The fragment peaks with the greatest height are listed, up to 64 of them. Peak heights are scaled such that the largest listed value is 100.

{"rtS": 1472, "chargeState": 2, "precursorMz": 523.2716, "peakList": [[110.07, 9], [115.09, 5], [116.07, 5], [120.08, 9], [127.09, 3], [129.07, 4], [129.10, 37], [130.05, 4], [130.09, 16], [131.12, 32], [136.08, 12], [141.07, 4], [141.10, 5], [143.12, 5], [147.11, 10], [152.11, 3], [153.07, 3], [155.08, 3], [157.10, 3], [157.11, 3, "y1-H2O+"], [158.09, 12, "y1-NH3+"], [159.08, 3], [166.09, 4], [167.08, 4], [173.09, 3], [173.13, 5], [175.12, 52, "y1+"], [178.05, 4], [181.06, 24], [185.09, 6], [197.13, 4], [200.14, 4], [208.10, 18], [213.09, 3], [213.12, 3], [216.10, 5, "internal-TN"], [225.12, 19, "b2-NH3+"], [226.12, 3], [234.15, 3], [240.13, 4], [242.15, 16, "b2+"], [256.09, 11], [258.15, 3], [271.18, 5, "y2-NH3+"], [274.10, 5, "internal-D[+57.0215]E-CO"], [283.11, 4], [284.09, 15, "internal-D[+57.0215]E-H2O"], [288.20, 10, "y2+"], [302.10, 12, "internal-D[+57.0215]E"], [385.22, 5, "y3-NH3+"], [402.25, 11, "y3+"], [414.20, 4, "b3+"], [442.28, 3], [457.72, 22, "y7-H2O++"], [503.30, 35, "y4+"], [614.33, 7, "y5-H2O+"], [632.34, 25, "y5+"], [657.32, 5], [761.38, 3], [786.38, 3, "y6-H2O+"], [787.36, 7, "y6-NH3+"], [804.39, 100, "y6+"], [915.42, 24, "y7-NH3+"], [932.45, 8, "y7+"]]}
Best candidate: LQD[+57.0215]ETNLR
P(correct): 0.90
Calculated monoisotopic mass: 1044.5200 Da; Precursor error: +8.3 ppm; Share of listed intensity explained: 58%; Cleavages seen: 7 of 7; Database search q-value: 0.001; From protein: Glial fibrillary acidic protein (GFAP, P14136); Observed mass: 1044.529 Da

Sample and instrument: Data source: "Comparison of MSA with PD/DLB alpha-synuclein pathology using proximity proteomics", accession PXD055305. The sample was taken from Homo sapiens. Proteins were cut into peptides with trypsin. Instrument: Orbitrap Fusion (fragmentation by HCD).